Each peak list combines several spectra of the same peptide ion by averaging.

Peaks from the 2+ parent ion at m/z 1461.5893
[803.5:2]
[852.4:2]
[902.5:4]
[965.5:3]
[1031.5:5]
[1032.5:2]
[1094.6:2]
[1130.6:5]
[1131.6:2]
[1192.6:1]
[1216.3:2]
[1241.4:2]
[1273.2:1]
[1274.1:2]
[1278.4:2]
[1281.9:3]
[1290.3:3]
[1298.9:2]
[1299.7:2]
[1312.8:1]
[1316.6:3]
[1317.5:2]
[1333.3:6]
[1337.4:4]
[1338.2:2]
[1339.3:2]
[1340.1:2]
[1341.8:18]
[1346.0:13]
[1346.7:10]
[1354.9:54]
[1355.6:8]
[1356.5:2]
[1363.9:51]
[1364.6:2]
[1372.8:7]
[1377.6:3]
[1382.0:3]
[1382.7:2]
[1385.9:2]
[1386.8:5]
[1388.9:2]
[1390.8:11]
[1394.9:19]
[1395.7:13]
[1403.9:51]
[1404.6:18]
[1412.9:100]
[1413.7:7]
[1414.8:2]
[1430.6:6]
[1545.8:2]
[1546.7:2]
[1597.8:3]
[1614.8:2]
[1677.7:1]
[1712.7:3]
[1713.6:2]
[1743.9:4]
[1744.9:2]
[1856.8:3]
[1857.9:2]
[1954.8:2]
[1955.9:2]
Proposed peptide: INENNTS(ph)DIES(ph)DNGEVEVHEIYNK [low, 45%] or INENNT(ph)SDIES(ph)DNGEVEVHEIYNK [very low, 35%] or INENNT(ph)S(ph)DIESDNGEVEVHEIYNK [very low, 15%]
The doubt is over which residue is modified.
Fragment ions for the first candidate: 803.5 = y6 | 902.5 = y7 | 1031.5 = y8 | 1032.5 = y8 M+1 | 1130.6 = y9 | 1131.6 = y9 M+1 | 1316.6 = y11 | 1317.5 = y11 M+1 | 1377.6 = b11 | 1412.9 = precursor-H3PO4^2 | 1430.6 = y12 | 1545.8 = y13 | 1546.7 = y13 M+1 | 1614.8 = y14-H3PO4 | 1712.7 = y14 | 1713.6 = y14 M+1 | 1743.9 = y15-H3PO4 | 1744.9 = y15-H3PO4 M+1 | 1856.8 = y16-H3PO4 | 1857.9 = y16-H3PO4 M+1

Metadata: Material from Plasmodium falciparum was analysed. Spectra were acquired by CID fragmentation. Expect fragment mass errors of up to 0.5 m/z.